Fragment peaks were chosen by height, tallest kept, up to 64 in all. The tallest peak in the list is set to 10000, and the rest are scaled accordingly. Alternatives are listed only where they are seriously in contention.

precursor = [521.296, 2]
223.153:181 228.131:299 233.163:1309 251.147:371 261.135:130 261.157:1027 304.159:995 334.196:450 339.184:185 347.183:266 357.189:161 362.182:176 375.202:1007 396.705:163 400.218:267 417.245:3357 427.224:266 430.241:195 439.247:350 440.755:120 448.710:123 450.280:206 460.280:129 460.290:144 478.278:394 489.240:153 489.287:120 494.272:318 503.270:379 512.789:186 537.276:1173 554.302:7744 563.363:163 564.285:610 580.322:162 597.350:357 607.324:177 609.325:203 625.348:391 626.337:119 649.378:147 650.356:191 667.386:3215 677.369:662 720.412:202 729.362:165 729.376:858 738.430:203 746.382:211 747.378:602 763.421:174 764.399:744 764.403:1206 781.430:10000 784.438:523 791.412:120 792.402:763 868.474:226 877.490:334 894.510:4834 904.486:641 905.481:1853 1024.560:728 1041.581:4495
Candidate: FLNLHLER
Confidence in the match: confident
PTMs: none | Molecular formula: C48H76N14O12 | Calculated mass: 1040.5767 Da | Residues whose order the peaks leave open: E7-R8
Annotation: 304.159 -> y2 | 417.245 -> y3 | 554.302 -> y4 | 667.386 -> y5 | 334.196 -> y5++ | 781.430 -> y6 | 894.510 -> y7 | 261.157 -> b2 | 375.202 -> b3 | 625.348 -> b5 | 738.430 -> b6 | 400.218 -> y3-NH3 | 537.276 -> y4-NH3 | 649.378 -> y5-H2O | 650.356 -> y5-NH3 | 763.421 -> y6-H2O | 764.403 -> y6-NH3 | 877.490 -> y7-NH3 | 439.247 -> y7-NH3++ | 357.189 -> b3-H2O | 720.412 -> b6-H2O | 233.163 -> a2 | 597.350 -> a5 | 1041.581 -> precursor | 223.153 -> internal LH-CO | 251.147 -> internal LH | 478.278 -> internal LNLH

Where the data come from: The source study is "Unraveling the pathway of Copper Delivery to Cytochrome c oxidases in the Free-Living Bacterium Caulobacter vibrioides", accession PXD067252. Species: Caulobacter vibrioides NA1000. The sample: strain: NA1000; material: whole cells. Digestion enzyme: trypsin. Run on timsTOF Pro.